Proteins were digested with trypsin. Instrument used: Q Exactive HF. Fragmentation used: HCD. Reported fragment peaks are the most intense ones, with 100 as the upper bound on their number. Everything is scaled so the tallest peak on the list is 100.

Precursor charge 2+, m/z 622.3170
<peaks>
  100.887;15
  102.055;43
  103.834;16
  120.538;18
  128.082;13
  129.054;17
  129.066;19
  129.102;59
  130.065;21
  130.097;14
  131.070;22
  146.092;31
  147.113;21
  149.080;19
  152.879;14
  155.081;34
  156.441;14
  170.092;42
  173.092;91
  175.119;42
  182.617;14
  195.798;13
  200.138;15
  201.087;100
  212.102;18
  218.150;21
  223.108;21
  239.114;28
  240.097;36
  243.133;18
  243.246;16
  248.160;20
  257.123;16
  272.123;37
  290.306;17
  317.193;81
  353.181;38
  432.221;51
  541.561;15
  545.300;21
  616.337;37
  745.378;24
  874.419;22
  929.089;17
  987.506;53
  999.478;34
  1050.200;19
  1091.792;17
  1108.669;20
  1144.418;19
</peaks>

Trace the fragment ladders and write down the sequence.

Charge 2+ and m/z 622.3170 put the neutral mass of the precursor at 1242.619 Da.

y ladder, starting at 19.018 for water plus a proton, read from the C-terminus:
y1 175.119: +156.101 = R
y3 317.193: +142.074 = a mass that would fit A + A
y4 432.221: +115.028 = a mass that would fit D
y5 545.300: +113.079 = L/I
y6 616.337: +71.037 = A
y7 745.378: +129.041 = E
y8 874.419: +129.041 = E
y9 987.506: +113.087 = L/I
Gap from the last y ion to MH+: 256.12 = a mass that would fit Q + Q

So far the sequence reads <256.12>LEEAL<115.028><142.074>R, with masses in place of the unread parts. Any L could be I.

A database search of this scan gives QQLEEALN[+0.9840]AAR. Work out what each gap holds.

256.12 Da is QQ, whose residues add up to 256.117.
115.028 Da is N[+0.9840], whose residues add up to 115.027.
142.074 Da is AA, whose residues add up to 142.074.
Peptide mass: 1242.620 Da (calculated).

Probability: 0.99
Peak annotations:
102.055	Imm-E
175.119	y1
239.114	b2-H2O
240.097	b2-NH3
257.123	b2
317.193	y3
353.181	b3-NH3
432.221	y4
545.300	y5
616.337	y6
745.378	y7
874.419	y8
987.506	y9